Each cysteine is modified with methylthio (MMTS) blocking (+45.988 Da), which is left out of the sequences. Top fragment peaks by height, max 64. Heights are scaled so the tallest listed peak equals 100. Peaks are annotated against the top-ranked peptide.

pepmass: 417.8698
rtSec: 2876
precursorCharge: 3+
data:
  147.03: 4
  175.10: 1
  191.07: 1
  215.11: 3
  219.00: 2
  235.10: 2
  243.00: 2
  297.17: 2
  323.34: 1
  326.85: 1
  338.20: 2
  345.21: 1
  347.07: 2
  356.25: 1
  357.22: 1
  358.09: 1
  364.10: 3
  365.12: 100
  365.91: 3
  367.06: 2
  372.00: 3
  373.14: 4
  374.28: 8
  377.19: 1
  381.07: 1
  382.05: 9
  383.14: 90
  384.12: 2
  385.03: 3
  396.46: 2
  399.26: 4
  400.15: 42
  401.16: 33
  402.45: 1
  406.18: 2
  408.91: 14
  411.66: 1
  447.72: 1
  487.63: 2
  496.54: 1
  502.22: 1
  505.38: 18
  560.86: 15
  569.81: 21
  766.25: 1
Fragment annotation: 147.03 -> y1, 373.14 -> y3, 505.38 -> y8++, 569.81 -> y9++, 243.00 -> b2, 560.86 -> y9-H2O++, 215.11 -> a2
Proposed peptides:
  IEDKCDEILK	99%
Modified residues: only the fixed ones; Formula: C52H90N12O19S2; Calculated monoisotopic mass: 1250.5887 Da; Precursor error: -0.9 ppm; Matched intensity: 16%; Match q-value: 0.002; Precursor neutral mass: 1250.588 Da; Residues the ladder does not order: D3-E7

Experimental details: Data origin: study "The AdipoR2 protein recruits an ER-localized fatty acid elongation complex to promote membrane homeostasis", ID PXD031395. Organisms in this study: Caenorhabditis elegans and Homo sapiens. Experimental condition: material: whole worms; genotype: HA::PAQR-2 (endogenous tag); extract: anti-HA immunoprecipitate; method: Orbitrap Fusion, CID ion trap. The protease here was trypsin. Precursors were fragmented using CID. Expect fragment mass errors of up to 0.5 m/z.